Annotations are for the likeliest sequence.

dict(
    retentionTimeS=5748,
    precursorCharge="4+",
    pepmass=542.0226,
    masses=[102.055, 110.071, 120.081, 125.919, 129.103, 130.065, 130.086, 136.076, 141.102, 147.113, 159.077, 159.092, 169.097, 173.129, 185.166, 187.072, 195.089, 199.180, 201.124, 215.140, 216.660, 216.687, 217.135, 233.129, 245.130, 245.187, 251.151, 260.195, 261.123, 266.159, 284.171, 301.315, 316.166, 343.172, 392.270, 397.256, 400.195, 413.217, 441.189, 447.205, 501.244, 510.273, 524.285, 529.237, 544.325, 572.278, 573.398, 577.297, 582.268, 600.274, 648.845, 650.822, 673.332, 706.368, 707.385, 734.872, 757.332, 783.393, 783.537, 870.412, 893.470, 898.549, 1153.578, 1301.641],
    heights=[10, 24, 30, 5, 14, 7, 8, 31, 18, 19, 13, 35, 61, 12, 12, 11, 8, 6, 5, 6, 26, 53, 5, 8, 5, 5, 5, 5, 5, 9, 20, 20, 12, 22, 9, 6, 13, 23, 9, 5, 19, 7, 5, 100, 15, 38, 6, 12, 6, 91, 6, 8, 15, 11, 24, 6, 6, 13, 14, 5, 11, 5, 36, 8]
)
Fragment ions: y1+ (147.11), y2+ (284.17), y3+ (397.26), y4+ (544.33), y5+ (707.39), y6+ (893.47), y8+ (1153.58), y8++ (577.30), y9++ (650.82), y11++ (734.87), y12++ (783.39), b3+ (343.17), b4+ (400.20), b5+ (529.24), b6+ (600.27), y1-H2O+ (129.10), y1-NH3+ (130.09), y2-H2O+ (266.16), b6-H2O+ (582.27), a5+ (501.24), a6+ (572.28), internal AP-CO (141.10), internal AN[Deamidated]-CO (159.08), internal AP (169.10), internal AN[Deamidated] (187.07), internal FP-CO (217.14), internal PY-CO (233.13), internal FP (245.13), internal LH (251.15), internal PY (261.12), internal PAF (316.17), internal PPAF (413.22), internal PYW (447.21), internal PPAFP (510.27), internal PPAFPY (673.33), internal PYWYF (757.33), Imm-E (102.06), Imm-H (110.07), Imm-F (120.08), Imm-Y (136.08), Imm-W (159.09)
Top candidate: RAN[Deamidated]GEAPPAFPYWYFLHK
P(correct): 98%
Mods: deamidation on N3
Formula: C106H141N25O25
Mass error: +3.8 ppm
Bonds covered: 13 of 17
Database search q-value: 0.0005
Stretches of unproven order: R1-N3, P8-A9, P11-Y12

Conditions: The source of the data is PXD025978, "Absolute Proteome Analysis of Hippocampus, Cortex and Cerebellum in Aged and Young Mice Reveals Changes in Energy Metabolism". Species: Mus musculus. Brain regions lysed in SDS; MED FASP digestion with LysC then trypsin without cysteine alkylation; LC-MS/MS on Q Exactive HF; MaxQuant analysis with total protein approach quantification. Sample conditions: strain: C57BL/10J; extract: SDS lysate, MED FASP LysC and trypsin digest. Protease: trypsin. Instrument = Q Exactive HF; fragmentation = HCD.